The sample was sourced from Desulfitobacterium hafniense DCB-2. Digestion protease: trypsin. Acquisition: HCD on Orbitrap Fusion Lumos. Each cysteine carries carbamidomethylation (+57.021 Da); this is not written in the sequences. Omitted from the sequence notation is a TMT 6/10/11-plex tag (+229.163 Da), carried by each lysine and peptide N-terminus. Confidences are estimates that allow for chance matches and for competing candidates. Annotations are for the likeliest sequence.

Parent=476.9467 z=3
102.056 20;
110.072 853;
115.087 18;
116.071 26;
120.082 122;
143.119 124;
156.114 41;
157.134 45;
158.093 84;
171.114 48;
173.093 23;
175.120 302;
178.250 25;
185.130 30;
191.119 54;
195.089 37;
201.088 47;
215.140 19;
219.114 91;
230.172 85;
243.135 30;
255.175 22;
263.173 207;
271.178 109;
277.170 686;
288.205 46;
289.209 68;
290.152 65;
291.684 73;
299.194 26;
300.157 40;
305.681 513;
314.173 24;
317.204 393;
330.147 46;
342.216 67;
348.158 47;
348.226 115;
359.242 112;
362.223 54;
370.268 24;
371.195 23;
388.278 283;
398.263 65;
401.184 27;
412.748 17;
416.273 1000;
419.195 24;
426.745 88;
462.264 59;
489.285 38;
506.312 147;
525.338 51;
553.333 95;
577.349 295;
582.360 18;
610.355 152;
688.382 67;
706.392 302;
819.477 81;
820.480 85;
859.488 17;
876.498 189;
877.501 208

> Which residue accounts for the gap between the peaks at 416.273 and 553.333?
A residue mass of 137.059, that of histidine (H), matches the observed gap of 137.060.

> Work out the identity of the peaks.
175.120 (y1), 288.205 (y2), 359.242 (y3), 506.312 (y4), 577.349 (y5), 706.392 (y6), 819.477 (y7), 876.498 (y8), 317.204 (b1), 416.273 (b2), 553.333 (b3), 277.170 (b3²⁺), 610.355 (b4), 305.681 (b4²⁺), 362.223 (b5²⁺), 426.745 (b6²⁺), 462.264 (b7²⁺), 158.093 (y1-NH3), 271.178 (y2-NH3), 342.216 (y3-NH3), 489.285 (y4-NH3), 688.382 (y6-H2O), 398.263 (b2-H2O), 289.209 (a1), 388.278 (a2), 525.338 (a3), 582.360 (a4), 143.119 (int. GL-CO), 157.134 (int. AL-CO), 171.114 (int. GL), 173.093 (int. EA-CO), 185.130 (int. AL), 191.119 (int. AF-CO), 195.089 (int. HG), 201.088 (int. EA), 215.140 (int. LE-CO), 219.114 (int. AF), 243.135 (int. LE), 290.152 (int. AFA), 300.157 (int. GLE), 314.173 (int. LEA), 330.147 (int. EAF-H2O), 348.158 (int. EAF), 371.195 (int. GLEA), 419.195 (int. EAFA), 102.056 (E immonium), 110.072 (H immonium), 120.082 (F immonium), 230.172 (intact tag), 820.480 (y7 13C), 877.501 (y8 13C)

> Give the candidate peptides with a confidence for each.
SVHGLEAFALR
Conf.: very high, 99%
Other candidates: nothing close

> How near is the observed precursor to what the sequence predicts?
Error in ppm: +6.6 (calculated m/z 476.9435).

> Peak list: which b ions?
b1, b2, b3, b4, b5, b6 and b7.